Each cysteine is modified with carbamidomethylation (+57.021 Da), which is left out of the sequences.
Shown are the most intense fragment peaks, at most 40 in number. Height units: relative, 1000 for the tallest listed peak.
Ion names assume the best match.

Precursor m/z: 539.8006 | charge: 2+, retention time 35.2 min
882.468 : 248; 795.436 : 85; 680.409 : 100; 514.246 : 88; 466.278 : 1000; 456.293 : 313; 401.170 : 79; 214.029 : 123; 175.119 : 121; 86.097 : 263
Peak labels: {"y1 +R": 175.12, "y4 +PPP": 466.28, "y6 +TL": 680.41, "y7 +D": 795.44, "y8 +S": 882.47, "int PSDT": 401.17, "imm(L/I)": 86.10}
Leading candidate: VPSDTLPPPR [99%]
PTMs: none
Formula: C48H79N13O15
Precursor error: +4.4 ppm
Matched intensity: 78%
Cleavages seen: 5 of 9
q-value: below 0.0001
Precursor neutral mass: 1077.587 Da
Order taken from the database: V1-P2, T5-L6

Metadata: The sample was prepared from Microbacterium sp. Sample conditions: strain: Viu2A. Proteins were digested with trypsin. Run on Q Exactive HF.